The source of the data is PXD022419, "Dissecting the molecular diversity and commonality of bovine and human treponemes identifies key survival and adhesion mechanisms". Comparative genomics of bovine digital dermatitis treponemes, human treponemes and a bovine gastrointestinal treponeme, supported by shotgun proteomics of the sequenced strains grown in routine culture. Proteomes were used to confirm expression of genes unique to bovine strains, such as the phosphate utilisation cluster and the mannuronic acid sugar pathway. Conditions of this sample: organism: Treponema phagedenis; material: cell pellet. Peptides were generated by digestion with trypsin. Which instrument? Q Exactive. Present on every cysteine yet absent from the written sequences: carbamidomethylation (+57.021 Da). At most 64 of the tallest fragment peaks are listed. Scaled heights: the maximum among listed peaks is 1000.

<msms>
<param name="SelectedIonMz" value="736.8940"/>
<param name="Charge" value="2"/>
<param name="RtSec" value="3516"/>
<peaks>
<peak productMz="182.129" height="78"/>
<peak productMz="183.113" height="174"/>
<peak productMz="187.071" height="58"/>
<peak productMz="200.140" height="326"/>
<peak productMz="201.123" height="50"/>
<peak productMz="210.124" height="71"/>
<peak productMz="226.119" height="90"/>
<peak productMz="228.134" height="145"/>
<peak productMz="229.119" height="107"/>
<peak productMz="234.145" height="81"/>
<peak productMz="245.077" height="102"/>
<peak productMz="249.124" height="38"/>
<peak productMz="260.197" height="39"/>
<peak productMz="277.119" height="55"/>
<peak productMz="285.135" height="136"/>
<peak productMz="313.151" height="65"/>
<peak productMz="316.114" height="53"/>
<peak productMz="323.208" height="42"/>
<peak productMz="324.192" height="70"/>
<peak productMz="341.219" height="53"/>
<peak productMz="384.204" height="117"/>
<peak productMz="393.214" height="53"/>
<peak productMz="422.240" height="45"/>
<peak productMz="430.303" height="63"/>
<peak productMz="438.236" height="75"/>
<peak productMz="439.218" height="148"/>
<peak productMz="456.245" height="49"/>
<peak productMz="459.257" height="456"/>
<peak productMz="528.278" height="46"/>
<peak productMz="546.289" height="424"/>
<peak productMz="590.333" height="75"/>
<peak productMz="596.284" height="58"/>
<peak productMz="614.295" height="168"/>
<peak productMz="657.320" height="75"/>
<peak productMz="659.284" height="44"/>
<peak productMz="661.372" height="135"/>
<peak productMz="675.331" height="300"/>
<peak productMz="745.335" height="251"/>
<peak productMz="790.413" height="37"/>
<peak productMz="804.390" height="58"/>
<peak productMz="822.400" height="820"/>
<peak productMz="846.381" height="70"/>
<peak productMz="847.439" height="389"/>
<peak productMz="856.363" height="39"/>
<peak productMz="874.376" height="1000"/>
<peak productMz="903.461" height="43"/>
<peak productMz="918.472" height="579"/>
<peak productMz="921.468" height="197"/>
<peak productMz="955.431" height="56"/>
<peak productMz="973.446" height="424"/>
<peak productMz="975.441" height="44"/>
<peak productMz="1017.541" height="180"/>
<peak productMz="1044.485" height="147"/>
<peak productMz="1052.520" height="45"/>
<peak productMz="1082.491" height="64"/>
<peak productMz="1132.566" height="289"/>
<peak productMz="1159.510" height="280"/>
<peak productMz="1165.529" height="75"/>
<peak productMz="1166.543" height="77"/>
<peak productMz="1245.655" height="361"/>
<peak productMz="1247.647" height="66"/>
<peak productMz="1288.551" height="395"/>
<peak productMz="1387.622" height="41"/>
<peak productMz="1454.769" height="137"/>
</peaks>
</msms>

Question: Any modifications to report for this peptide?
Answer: Negative.

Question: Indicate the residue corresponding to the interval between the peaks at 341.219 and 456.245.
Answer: Between the peaks lies a gap of 115.026, matching aspartate (D), for which the residue mass is 115.027.

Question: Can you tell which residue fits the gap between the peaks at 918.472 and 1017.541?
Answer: The peaks are 99.069 apart, matching valine (V) with residue mass 99.068.

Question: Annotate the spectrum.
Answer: 200.140 a2 | 210.124 b2-H2O | 228.134 b2 | 260.197 y2 | 323.208 b3-H2O | 324.192 b3-NH3 | 341.219 b3 | 430.303 y4 | 438.236 b4-H2O | 439.218 b4-NH3 | 456.245 b4 | 590.333 y5 | 661.372 y6 | 790.413 y7 | 847.439 y8 | 918.472 y9 | 1017.541 y10 | 1082.491 b11-H2O | 1132.566 y11 | 1245.655 y12

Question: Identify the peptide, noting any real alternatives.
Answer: QVLDVAGEACGLLK
Probability: 0.99

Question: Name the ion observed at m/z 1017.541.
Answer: The ion at m/z 1017.541 is y10, corresponding to the last 10 residues (VAGEACGLLK), charge 1+.

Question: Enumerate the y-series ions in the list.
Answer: y2, y4, y5, y6, y7, y8, y9, y10, y11 and y12.